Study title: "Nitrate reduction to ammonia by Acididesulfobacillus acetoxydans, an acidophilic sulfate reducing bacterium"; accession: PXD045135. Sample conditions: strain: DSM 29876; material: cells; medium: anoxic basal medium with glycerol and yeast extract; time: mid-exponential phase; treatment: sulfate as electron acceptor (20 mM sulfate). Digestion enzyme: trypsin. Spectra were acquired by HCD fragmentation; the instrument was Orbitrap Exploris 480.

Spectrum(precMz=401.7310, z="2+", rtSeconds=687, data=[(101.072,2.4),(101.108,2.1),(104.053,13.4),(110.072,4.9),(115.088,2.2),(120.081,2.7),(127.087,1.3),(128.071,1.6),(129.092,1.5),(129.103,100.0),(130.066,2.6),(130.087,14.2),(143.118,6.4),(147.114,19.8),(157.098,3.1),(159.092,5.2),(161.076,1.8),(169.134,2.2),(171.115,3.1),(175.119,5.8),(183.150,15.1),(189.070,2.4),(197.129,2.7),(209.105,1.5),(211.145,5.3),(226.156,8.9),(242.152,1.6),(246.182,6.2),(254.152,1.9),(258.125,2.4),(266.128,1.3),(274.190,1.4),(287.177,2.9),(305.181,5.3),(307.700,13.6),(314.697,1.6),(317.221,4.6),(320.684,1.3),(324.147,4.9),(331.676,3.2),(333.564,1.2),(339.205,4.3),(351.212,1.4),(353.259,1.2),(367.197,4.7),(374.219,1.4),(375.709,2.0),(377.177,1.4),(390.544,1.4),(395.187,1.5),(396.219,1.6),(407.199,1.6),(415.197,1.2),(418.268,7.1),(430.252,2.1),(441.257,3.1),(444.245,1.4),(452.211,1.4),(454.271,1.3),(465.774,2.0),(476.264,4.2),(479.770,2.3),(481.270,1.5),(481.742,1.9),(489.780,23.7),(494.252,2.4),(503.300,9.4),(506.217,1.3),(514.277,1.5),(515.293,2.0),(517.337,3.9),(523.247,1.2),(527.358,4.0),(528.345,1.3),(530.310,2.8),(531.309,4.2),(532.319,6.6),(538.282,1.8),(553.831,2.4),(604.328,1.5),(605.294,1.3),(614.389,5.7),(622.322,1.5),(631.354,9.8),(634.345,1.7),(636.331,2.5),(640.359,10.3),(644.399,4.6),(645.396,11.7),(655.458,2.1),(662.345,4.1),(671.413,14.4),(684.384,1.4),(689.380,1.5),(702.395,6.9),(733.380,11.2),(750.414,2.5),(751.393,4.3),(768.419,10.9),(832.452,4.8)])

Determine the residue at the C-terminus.
Lysine [K].

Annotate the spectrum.
101.108 imm(K); 104.053 imm(M); 129.103 y1-H2O; 130.087 y1-NH3; 147.114 y1; 161.076 a2; 189.070 b2; 258.125 a3; 305.181 y3; 307.700 y6++; 418.268 y4; 517.337 y5; 614.389 y6; 671.413 y7

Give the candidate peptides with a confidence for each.
MGPVISAK
Est. probability: 99%
Lower-ranked matches: none found